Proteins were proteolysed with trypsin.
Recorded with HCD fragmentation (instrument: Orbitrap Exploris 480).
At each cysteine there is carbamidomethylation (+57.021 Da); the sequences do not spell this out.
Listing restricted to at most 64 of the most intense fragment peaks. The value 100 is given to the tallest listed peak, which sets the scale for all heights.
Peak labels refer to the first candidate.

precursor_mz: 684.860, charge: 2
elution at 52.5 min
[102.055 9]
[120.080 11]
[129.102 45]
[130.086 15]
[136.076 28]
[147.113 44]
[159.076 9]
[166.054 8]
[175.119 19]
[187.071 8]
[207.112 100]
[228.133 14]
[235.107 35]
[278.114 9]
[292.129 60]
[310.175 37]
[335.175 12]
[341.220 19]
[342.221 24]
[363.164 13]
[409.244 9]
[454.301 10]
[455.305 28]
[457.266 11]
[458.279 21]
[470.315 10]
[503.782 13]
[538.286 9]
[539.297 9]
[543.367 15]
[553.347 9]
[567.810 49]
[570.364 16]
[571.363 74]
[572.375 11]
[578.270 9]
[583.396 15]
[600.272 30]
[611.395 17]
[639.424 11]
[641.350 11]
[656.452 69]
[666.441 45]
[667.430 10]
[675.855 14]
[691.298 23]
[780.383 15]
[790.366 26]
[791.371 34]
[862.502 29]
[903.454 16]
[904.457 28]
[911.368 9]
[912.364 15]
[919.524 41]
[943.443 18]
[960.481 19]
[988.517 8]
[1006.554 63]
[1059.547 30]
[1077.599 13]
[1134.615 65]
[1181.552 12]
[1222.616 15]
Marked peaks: 147.113 = y1; 310.175 = y2; 409.244 = y3; 538.286 = y4; 862.502 = y7; 919.524 = y8; 1006.554 = y9; 503.782 = y9++; 1077.599 = y10; 539.297 = y10++; 1134.615 = y11; 567.810 = y11++; 641.350 = y12++; 235.107 = b2; 292.129 = b3; 363.164 = b4; 960.481 = b10; 1059.547 = b11; 1222.616 = b12; 129.102 = y1-H2O; 130.086 = y1-NH3; 943.443 = b10-NH3; 207.112 = a2; 675.855 = prec-H2O++; 159.076 = int AS; 102.055 = imm E; 120.080 = imm F; 136.076 = imm Y
Possible sequences:
#1 SFGASGPVKEVYK | very strong
Modifications: none
Monoisotopic mass: 1367.7085 Da
Measured neutral mass: 1367.705 Da